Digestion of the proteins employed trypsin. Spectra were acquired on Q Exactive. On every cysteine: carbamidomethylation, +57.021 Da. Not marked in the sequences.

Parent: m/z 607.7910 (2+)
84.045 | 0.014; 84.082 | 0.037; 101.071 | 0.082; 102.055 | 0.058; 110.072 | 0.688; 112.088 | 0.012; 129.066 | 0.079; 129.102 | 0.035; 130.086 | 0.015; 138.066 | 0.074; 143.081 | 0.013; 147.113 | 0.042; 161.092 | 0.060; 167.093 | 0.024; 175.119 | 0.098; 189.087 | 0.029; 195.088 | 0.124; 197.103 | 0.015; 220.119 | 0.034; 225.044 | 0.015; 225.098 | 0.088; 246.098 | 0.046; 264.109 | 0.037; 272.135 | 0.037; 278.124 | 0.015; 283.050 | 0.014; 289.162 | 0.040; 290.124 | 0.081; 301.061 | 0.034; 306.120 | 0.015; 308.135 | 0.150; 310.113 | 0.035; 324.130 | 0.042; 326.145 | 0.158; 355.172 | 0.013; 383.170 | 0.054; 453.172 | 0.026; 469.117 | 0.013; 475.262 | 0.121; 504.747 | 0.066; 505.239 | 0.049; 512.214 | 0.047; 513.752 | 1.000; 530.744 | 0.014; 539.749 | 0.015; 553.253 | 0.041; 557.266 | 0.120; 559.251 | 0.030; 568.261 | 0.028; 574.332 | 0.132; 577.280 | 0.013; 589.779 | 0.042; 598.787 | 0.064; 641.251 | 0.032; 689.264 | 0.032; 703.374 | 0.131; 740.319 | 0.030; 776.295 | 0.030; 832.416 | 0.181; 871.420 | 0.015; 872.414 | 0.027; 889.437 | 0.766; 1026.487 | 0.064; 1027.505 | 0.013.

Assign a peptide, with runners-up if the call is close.
TSHGEEVSVNR
Estimated confidence: 0.99

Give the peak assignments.
y1 = 175.119, y2 = 289.162, y4 = 475.262, y5 = 574.332, y6 = 703.374, y7 = 832.416, y8 = 889.437, y9 = 1026.487, y9++ = 513.752, y10++ = 557.266, b2 = 189.087, b3 = 326.145, b4 = 383.170, b5 = 512.214, b6 = 641.251, b7 = 740.319, y2-NH3 = 272.135, y8-H2O = 871.420, y8-NH3 = 872.414, y9-H2O++ = 504.747, y9-NH3++ = 505.239, b3-H2O = 308.135, a2 = 161.092, a4 = 355.172, precursor-H2O++ = 598.787, int HG-CO = 167.093, int HG = 195.088, int SH-CO = 197.103, int SH = 225.098, int HGE-H2O = 306.120, int HGE = 324.130, int HGEE = 453.172, immonium E-H2O = 84.045, immonium E = 102.055, immonium H = 110.072, immonium R-NH3 = 112.088

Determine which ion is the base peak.
Peak m/z 513.752 -> y9++: the last 9 residues (HGEEVSVNR), charge 2+.